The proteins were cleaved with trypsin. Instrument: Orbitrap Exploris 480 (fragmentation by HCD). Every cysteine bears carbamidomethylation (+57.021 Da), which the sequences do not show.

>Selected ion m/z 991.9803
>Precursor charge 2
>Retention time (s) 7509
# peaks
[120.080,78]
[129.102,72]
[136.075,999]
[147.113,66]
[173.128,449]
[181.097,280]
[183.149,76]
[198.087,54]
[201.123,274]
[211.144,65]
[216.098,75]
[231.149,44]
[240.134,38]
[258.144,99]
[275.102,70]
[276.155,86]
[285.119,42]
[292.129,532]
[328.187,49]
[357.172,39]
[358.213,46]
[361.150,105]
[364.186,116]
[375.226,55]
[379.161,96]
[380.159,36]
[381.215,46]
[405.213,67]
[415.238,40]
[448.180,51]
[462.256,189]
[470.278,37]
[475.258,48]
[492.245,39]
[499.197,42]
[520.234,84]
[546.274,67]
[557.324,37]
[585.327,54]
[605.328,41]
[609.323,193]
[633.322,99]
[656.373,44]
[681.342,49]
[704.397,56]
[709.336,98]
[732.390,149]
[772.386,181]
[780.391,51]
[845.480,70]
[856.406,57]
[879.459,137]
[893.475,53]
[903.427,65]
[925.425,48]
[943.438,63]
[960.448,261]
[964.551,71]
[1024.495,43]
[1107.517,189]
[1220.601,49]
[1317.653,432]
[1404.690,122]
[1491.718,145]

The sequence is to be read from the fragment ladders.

The uncharged mass of the precursor at m/z 991.9803 (2+) is 1981.946 Da.

Series: y; read from: C-terminus; start: water plus a proton (19.018):
y1 147.113: +128.095 = K
y2 276.155: +129.042 = E
y3 375.226: +99.071 = V
y4 462.256: +87.030 = S
y5 609.323: +147.067 = F
y6 772.386: +163.063 = Y
y7 903.427: +131.041 = M
y8 960.448: +57.021 = G
y9 1107.517: +147.069 = F
y10 1220.601: +113.084 = L/I
y11 1317.653: +97.052 = P
y12 1404.690: +87.037 = S
y13 1491.718: +87.028 = S
Remaining mass between the last y ion and MH+: 491.24 = an unassigned stretch

The b series is read from the N-terminus and starts from a proton (1.007):
b2 201.123: +200.116 = maybe L/I + S, or T + V; order not shown
b3 364.186: +163.063 = Y
b4 492.245: +128.059 = Q

What the steps support is <gap 200.116>YQSSPLFGMYFSVEK; they leave the rest open. Leu and Ile weigh the same, so both are written L.

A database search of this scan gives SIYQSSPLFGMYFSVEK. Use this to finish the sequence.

- SI: calculated 200.116, observed 200.116
Total: 1981.950 Da calculated, 1981.946 Da from the precursor.

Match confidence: confident
What each peak is: 120.080 is Imm-F | 129.102 is y1-18 | 136.075 is Imm-Y | 147.113 is y1 | 173.128 is a2 | 183.149 is internal PL-28 | 198.087 is internal QS-18 | 201.123 is b2 | 211.144 is internal PL | 216.098 is internal QS | 258.144 is y2-18 | 276.155 is y2 | 292.129 is internal YQ | 358.213 is internal PLF | 361.150 is internal YQS-18 | 364.186 is b3 | 375.226 is y3 | 379.161 is internal YQS | 405.213 is internal IYQ | 462.256 is y4 | 492.245 is b4 | 499.197 is internal FGMY | 546.274 is internal PLFGM | 609.323 is y5 | 709.336 is internal PLFGMY | 772.386 is y6 | 903.427 is y7 | 960.448 is y8 | 1107.517 is y9 | 1220.601 is y10 | 1317.653 is y11 | 1404.690 is y12 | 1491.718 is y13